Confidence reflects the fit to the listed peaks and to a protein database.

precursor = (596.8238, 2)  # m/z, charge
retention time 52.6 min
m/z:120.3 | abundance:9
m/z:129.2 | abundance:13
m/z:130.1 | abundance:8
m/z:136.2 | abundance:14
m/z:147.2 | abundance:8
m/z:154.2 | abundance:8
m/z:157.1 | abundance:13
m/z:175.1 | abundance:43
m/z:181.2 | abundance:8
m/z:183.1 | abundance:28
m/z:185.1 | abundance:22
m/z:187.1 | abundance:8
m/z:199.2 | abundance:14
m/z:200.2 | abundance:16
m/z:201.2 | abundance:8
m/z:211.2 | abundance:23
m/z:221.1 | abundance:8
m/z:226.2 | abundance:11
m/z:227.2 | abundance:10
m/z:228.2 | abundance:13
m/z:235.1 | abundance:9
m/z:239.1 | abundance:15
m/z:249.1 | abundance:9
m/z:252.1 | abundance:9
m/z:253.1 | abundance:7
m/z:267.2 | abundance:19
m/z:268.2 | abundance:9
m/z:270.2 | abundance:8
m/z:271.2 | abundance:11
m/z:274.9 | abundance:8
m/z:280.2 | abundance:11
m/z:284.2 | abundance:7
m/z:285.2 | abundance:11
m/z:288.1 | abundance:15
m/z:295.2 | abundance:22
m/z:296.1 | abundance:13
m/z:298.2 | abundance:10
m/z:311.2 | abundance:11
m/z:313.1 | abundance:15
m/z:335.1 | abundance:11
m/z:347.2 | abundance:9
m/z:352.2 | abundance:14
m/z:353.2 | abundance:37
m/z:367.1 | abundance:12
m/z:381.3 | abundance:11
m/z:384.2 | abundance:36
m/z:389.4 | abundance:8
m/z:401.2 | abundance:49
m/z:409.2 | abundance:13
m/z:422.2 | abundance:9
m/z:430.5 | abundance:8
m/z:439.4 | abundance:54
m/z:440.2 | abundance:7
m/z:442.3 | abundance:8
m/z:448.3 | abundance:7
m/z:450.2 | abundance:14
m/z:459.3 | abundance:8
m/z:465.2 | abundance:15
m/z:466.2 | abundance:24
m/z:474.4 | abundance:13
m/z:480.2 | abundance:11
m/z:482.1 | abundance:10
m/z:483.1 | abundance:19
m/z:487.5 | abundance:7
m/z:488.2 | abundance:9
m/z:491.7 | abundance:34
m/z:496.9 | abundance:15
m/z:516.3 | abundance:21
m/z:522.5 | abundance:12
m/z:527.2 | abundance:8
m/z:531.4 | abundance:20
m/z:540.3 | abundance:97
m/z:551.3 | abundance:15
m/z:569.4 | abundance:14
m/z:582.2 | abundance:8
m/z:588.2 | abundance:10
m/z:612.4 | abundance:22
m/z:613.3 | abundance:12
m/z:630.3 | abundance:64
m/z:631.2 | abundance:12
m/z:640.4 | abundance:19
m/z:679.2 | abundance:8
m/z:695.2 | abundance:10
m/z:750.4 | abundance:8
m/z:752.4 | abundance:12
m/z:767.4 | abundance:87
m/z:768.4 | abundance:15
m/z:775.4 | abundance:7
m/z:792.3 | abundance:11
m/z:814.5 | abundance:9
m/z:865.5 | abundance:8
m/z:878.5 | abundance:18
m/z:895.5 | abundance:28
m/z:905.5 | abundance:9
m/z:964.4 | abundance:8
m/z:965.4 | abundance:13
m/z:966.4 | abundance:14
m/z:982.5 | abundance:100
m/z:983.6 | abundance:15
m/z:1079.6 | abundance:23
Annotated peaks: 175.1 (y(1) +R) | 288.1 (y(2) +I) | 401.2 (y(3) +I) | 516.3 (y(4) +D) | 630.3 (y(5) +N) | 767.4 (y(6) +H) | 384.2 (y(6)++) | 895.5 (y(7) +Q) | 448.3 (y(7)++) | 982.5 (y(8) +S) | 491.7 (y(8)++) | 1079.6 (y(9) +P) | 540.3 (y(9)++) | 211.2 (b(2) +LP) | 298.2 (b(3) +S) | 792.3 (b(7)) | 271.2 (y(2)-NH3) | 750.4 (y(6)-NH3) | 439.4 (y(7)-H2O++) | 964.4 (y(8)-H2O) | 280.2 (b(3)-H2O) | 409.2 (b(4)-NH3) | 775.4 (b(7)-NH3) | 183.1 (a(2)) | 270.2 (a(3) or y(2)-H2O) | 631.2 (y(5) isotope) | 768.4 (y(6) isotope) | 983.6 (y(8) isotope)
Rank 1: LPSQHNDIIR, firm, 99%
Mods: none
Molecular formula: C51H85N17O16
Theoretical neutral mass: 1191.6360 Da
Backbone bonds with an ion: 9 of 9
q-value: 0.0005
Protein match: Neutral alpha-glucosidase AB (GANAB, Q14697)
Location: 689-698
Neutral mass: 1191.633 Da

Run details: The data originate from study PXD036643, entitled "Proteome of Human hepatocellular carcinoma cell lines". Sample source (organism): Homo sapiens. The sample: run type: fraction series; strain: HCCLM3; material: cultured cells; health: hepatocellular carcinoma; medium: DMEM with 10% fetal bovine serum; extract: whole-cell lysate tryptic peptides, high-pH reversed-phase fractionated; fraction: 6. Enzyme used for proteolysis: trypsin. Acquired on Q Exactive HF with HCD. MS2 resolution: low (0.5 m/z tolerance).